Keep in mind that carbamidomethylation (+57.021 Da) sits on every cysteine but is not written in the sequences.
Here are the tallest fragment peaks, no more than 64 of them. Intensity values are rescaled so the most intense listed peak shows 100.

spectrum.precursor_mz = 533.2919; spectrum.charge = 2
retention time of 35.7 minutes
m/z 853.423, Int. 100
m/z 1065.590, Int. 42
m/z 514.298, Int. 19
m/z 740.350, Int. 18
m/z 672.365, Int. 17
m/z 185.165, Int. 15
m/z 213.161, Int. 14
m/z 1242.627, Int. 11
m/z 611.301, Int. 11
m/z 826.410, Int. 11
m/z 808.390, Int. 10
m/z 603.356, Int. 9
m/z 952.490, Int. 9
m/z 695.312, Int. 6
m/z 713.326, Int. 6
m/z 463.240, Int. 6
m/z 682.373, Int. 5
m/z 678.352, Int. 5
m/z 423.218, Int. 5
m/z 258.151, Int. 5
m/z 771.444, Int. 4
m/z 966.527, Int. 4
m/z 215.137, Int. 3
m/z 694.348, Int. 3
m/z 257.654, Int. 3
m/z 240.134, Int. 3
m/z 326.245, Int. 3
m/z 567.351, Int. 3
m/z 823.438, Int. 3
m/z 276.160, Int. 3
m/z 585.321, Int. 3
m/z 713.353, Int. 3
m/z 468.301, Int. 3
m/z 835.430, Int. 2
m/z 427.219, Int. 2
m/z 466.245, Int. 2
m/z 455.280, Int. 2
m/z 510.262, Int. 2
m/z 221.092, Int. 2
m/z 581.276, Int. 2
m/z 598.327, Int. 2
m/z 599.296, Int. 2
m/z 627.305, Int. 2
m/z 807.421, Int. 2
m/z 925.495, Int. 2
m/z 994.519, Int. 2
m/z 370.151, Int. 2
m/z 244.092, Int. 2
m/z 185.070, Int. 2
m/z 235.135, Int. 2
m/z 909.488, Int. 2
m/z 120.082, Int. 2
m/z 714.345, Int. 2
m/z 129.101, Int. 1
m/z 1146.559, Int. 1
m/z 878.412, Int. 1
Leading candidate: IVLETSFEK, probability 99%
Modifications: none
Share of listed intensity explained: 58%
Backbone bonds with an ion: 7 of 8
Stretches of unproven order: E8-K9
Ions assigned:
* 120.082 = imm(F)
* 129.101 = y1-H2O
* 185.165 = a2
* 213.161 = b2
* 258.151 = y2-H2O
* 276.160 = y2
* 326.245 = b3
* 423.218 = y3
* 427.219 = y7++
* 455.280 = b4
* 510.262 = y4
* 611.301 = y5
* 740.350 = y6
* 835.430 = y7-H2O
* 853.423 = y7
* 952.490 = y8
* 1065.590 = parent
Likely co-fragmented peptide: NEIPNSHILDQYR [z=3] - b2 244.092, y3 466.245, y4 581.276, y5 694.348, y10 1242.627

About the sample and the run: Protease used: trypsin.